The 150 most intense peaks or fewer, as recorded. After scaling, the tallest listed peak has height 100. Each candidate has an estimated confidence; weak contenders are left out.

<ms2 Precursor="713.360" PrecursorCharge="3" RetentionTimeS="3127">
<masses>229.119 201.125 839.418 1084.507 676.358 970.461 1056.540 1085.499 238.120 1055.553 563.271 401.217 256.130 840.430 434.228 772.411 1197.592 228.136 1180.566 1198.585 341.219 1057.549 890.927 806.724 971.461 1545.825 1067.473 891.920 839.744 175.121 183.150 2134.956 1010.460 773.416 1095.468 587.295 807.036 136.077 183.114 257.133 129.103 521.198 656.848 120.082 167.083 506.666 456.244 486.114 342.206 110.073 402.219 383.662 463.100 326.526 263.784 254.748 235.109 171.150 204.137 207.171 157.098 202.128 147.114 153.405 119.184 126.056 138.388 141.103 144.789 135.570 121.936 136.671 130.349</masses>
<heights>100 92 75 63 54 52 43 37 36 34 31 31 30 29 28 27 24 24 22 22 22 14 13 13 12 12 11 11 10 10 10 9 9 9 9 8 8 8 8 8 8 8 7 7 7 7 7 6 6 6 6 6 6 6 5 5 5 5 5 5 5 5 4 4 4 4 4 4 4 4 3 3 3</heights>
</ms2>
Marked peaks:
ion	m/z
y1	147.11
y2	204.14
y4	434.23
y5	563.27
y6	676.36
y7	839.42
y8	970.46
y9	1084.51
y10	1197.59
y1-H2O	129.10
y9-NH3	1067.47
y10-NH3	1180.57
int(LLN)	341.22
int(DLL)	342.21
imm Y	136.08
y8 13C	971.46
y10 13C	1198.59
Suggested sequence: VWQLGKDLLNMYIETEGK via the M+1 peak
Confidence: 65%
Runners-up: VWQ[Deamidated]LGKDLLNMYIETEGK 25%
Deamidation and a 13C precursor both add about 1 Da.
Source protein: Heat shock protein 105 kDa (HSPH1, Q92598); Location: 603-620

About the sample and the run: Taxonomy: Homo sapiens. Which fragmentation method? HCD.